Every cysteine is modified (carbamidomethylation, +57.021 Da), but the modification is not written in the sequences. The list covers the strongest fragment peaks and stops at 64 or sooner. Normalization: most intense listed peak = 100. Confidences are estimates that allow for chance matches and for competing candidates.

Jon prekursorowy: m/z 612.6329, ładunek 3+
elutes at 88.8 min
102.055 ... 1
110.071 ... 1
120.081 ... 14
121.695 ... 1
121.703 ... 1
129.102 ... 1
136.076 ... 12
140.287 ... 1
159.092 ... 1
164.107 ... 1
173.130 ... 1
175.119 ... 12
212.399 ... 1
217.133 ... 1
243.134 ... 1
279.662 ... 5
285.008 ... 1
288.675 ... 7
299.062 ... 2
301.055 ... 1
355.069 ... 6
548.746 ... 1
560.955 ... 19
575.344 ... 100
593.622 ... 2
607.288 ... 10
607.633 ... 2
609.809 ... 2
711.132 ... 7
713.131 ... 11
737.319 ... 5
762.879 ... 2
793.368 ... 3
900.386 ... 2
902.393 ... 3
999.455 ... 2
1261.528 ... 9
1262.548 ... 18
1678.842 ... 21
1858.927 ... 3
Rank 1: (+42.01)-DREFFYVFDPFRR (favoured)
Neutral mass: 1834.877 Da
Matched peaks: 575.34 y4, 1678.84 y12, 120.08 Imm-F, 175.12 y1, 136.08 Imm-Y, 737.32 b5, 279.66 y4-NH3++, 999.46 b7, 900.39 b6, 102.06 Imm-E

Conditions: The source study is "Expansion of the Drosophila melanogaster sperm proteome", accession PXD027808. Source species: Drosophila melanogaster. The sample: strain: w1118; material: sperm from seminal vesicles; time: 7 days old; medium: cornmeal medium. The digesting enzyme was trypsin. Acquisition was done on Q Exactive.